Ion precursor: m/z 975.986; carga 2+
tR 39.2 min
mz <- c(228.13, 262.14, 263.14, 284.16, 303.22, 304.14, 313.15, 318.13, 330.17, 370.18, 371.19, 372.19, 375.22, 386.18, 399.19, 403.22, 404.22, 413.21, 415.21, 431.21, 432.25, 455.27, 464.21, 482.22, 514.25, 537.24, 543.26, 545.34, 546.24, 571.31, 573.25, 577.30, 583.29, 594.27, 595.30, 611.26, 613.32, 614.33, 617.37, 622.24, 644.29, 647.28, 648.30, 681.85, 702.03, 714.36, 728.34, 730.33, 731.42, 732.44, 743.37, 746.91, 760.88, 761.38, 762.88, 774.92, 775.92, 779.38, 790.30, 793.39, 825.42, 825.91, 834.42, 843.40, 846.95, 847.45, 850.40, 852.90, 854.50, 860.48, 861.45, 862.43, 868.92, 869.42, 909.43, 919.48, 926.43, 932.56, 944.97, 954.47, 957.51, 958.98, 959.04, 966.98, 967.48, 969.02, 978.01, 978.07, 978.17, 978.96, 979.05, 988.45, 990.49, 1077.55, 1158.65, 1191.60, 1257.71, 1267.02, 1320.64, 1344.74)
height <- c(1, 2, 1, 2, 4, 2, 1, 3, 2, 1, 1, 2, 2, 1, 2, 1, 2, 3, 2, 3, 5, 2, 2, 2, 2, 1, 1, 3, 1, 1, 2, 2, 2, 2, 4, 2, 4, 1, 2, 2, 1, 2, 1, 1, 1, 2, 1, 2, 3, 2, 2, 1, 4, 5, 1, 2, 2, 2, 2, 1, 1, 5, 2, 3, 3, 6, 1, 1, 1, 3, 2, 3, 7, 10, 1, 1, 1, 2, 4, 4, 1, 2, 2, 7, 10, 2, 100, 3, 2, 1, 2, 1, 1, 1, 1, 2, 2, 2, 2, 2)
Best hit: TISETVETTEEWIEKR
Certainty: 0.99
Elemental formula: C84H135N21O32
Share of listed intensity explained: 23%
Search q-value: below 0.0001
Annotation:
b3-H2O 284.16
y2 303.22
a4 403.22
b4-H2O 413.21
b4 431.21
y3 432.25
b5-H2O 514.25
y4 545.34
b6-H2O 613.32
y5 731.42
y12(2+) 760.88
y13(2+) 825.42
b8-H2O 843.40
y14(2+) 868.92
y14(2+) isotope 869.42
p-H2O(2+) 966.98
p-NH3(2+) 967.48
y9 1191.60
y10 1320.64

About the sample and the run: The biological material was derived from Flavobacterium sp. F52. Conditions of this sample: strain: DSM2064 (UW101); material: whole cells; medium: minimal A medium with xyloglucan. The protein sample was treated with trypsin for digestion. The instrument used was Orbitrap Fusion.